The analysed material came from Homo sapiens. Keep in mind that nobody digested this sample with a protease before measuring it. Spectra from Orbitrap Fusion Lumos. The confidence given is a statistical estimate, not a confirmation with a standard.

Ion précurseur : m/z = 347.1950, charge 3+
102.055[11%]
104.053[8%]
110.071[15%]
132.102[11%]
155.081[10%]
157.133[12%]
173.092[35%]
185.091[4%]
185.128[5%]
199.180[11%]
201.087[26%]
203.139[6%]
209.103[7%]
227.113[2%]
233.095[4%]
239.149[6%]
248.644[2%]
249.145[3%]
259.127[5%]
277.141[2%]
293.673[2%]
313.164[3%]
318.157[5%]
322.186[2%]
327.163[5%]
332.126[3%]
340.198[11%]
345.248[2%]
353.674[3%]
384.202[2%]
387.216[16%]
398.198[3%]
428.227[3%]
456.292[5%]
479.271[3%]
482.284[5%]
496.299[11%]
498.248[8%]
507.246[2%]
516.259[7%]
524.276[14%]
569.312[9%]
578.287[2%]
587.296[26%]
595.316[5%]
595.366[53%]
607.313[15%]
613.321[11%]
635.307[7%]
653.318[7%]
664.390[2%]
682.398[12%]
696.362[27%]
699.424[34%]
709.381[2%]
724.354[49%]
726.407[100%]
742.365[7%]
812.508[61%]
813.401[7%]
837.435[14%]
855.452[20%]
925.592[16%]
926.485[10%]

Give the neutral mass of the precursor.
By the relation M = (m/z − 1.00728) × 3, M is 1038.563 Da.

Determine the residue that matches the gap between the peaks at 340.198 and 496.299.
Subtraction gives 156.101, which matches the residue mass of arginine (R) (156.101).

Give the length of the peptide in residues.
Number of residues: 9.

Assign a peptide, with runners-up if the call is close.
IAEMVRHAL, 99%

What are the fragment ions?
[(132.102, "y1"), (203.139, "y2"), (340.198, "y3"), (496.299, "y4"), (595.366, "y5"), (726.407, "y6"), (855.452, "y7"), (428.227, "y7²⁺"), (926.485, "y8"), (185.128, "b2"), (837.435, "b7"), (322.186, "y3-H2O"), (479.271, "y4-NH3"), (709.381, "y6-NH3"), (157.133, "a2"), (332.126, "internal-AEM"), (387.216, "internal-MVR"), (516.259, "internal-EMVR"), (524.276, "internal-MVRH"), (102.055, "immonium E"), (104.053, "immonium M"), (110.071, "immonium H")]

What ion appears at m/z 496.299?
m/z 496.299 is y4: the last 4 residues (RHAL), charge 1+.